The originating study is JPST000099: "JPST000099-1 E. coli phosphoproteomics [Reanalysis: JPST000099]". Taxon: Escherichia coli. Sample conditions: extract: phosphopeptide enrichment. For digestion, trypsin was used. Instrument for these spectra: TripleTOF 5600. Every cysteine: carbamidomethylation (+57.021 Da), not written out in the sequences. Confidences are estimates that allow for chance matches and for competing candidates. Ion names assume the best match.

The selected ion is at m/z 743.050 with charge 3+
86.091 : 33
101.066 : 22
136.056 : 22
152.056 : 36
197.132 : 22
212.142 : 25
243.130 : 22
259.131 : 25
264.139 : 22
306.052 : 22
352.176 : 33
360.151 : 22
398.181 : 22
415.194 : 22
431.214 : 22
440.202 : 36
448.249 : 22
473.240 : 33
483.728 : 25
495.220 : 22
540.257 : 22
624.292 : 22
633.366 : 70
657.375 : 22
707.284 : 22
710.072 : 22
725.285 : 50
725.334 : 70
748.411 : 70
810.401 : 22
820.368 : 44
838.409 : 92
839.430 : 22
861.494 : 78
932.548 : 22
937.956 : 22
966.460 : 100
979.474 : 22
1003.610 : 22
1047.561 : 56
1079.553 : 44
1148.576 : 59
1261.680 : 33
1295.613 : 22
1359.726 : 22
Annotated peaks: y5 (633.366), y6 (748.411), y7 (861.494), y9 (1047.561), y10 (1148.576), y11 (1261.680), b9 (838.409), b10 (966.460), b11 (1079.553), b13 (1295.613), y2-17 (259.131), b9-18 (820.368), a9 (810.401), internal PPGAGD (495.220)
Proposed peptide: TPPGAGDEIQLTDAIDMLIEK (0.90)
Molecular formula: C96H159N23O35S
Calculated mass: 2226.1090 Da
Explained intensity: 47%
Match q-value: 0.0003
Source protein: UTP--glucose-1-phosphate uridylyltransferase (galU, P0AEP5)
Location: 231-251
Measured neutral mass: 2226.128 Da